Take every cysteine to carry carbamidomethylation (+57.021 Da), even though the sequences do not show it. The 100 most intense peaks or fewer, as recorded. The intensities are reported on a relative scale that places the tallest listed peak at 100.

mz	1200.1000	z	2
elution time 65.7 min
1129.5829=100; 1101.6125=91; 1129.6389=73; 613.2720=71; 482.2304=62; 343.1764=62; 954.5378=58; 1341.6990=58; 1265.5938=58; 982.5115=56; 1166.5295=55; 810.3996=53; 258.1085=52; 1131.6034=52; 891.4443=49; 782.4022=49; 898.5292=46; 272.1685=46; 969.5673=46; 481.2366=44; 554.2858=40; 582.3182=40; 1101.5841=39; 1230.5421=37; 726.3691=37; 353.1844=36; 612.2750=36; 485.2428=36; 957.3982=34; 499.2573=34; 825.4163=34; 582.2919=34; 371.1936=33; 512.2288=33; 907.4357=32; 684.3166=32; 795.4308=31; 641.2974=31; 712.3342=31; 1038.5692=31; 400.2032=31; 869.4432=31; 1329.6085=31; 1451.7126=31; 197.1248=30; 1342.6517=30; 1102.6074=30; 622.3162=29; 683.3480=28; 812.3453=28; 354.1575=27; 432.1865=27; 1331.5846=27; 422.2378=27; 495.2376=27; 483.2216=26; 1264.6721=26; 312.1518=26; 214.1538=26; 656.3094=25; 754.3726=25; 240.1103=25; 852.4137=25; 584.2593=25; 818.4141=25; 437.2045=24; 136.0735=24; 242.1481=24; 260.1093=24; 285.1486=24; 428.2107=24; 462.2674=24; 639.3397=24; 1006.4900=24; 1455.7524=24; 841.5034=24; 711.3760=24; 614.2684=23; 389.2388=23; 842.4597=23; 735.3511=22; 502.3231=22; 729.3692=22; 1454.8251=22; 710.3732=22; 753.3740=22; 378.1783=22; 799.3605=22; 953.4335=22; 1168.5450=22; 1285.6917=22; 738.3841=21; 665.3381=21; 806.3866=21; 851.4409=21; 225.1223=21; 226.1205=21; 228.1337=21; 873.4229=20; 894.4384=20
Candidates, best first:
#1 QLEQMVSELGGEEAGPLELEIK (high, 90%)
Elemental formula: C103H171N25O38S | Theoretical neutral mass: 2398.1938 Da | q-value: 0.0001 | Organism: Mus musculus
Peaks accounted for: 214.1538 is a2, 225.1223 is b2-NH3, 226.1205 is AGP internal, 228.1337 is LGG internal, 242.1481 is b2, 258.1085 is EAG internal, 353.1844 is b3-H2O, 371.1936 is b3, 389.2388 is y3, 481.2366 is b4-H2O, 482.2304 is b4-NH3, 499.2573 is b4, 502.3231 is y4, 582.3182 is PLELE internal, 612.2750 is b5-H2O, 613.2720 is b5-NH3, 712.3342 is b6-NH3, 729.3692 is b6, 799.3605 is b7-NH3, 841.5034 is y7, 898.5292 is y8, 969.5673 is y9, 1006.4900 is y19-NH3^2, 1341.6990 is y13

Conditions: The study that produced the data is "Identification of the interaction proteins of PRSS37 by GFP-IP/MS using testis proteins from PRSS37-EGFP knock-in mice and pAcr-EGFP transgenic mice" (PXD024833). Source organism: Mus musculus. The study seeks interaction partners of the testis serine protease PRSS37. GFP immunoprecipitations from testis lysates of PRSS37-EGFP knock-in heterozygous mice (three) were compared with those from pAcr-EGFP transgenic mice (three), which served as negative controls for nonspecific binding to anti-GFP beads. Sample details: material: testis; genotype: PRSS37-EGFP knock-in heterozygous; extract: anti-GFP immunoprecipitation. The digesting enzyme was trypsin. For these measurements the instrument was TripleTOF 5600.